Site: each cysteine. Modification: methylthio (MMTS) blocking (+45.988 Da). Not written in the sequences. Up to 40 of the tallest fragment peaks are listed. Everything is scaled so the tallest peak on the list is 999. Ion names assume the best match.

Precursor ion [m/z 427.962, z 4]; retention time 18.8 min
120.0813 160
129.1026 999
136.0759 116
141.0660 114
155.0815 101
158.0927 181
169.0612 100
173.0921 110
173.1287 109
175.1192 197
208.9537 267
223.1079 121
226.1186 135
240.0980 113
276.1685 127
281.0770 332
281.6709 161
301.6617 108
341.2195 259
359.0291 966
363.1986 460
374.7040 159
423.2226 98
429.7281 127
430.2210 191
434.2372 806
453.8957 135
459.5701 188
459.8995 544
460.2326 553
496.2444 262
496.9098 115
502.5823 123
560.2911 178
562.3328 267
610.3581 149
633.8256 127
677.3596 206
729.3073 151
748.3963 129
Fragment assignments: y1 +R (175.12) | y2 +T (276.17) | y3 +S (363.20) | y4 +A (434.24) | y5 +K (562.33) | y5++ (281.67) | y6 +D (677.36) | y7 +A (748.40) | y7++ (374.70) | y9++ +DQ (496.24) | y10++ +K (560.29) | y11++ +F (633.83) | y8-H2O++ (429.73) | y8-NH3++ (430.22) | b2-NH3 (169.06) | a2 (158.09) | immonium F (120.08)
Leading candidate: NAEQFKDQADKASTR
Reliability: very strong
Calculated monoisotopic mass: 1707.8176 Da
Observed mass: 1707.819 Da
Residues whose order the peaks leave open: N1-Q4, D7-Q8

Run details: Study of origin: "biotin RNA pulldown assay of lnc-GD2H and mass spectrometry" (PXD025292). The sample comes from Mus musculus. Sample details: strain: C2C12; material: myoblast cell protein extract; treatment: biotinylated lnc-GD2H RNA pulldown; extract: streptavidin RNA pulldown, excised gel band. Proteolysis: trypsin. Measurements were performed with Q Exactive as the instrument.